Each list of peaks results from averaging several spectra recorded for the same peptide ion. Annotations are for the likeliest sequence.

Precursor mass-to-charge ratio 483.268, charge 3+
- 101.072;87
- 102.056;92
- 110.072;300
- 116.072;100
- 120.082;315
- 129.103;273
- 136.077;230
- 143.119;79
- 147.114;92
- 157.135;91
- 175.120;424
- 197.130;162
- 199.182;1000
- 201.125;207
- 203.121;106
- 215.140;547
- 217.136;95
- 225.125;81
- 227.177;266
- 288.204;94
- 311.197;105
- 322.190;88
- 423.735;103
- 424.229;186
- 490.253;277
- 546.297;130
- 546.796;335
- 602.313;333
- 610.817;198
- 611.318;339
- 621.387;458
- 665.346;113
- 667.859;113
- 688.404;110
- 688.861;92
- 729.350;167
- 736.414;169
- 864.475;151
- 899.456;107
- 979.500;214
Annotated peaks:
101.072,Imm-Q
102.056,Imm-E
110.072,Imm-H
175.120,y1
197.130,int(PV)
199.182,a2
227.177,b2
288.204,y2
311.197,y5(2+)
423.735,y7-H2O(2+)
424.229,y7-NH3(2+)
490.253,y8(2+)
546.796,y9(2+)
602.313,y10-H2O(2+)
611.318,y10(2+)
621.387,y5
667.859,y11(2+)
736.414,y6
864.475,y7
979.500,y8
Shortlist:
1. LLELDQDHPVIR, probability 0.99
Mods: none; Elemental formula: C64H106N18O20; Calculated monoisotopic mass: 1446.7831 Da; Cleavages seen: 9 of 11; Order not shown by the fragments: H8-V10

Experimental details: The sample comes from Escherichia coli. The method of fragmentation was HCD.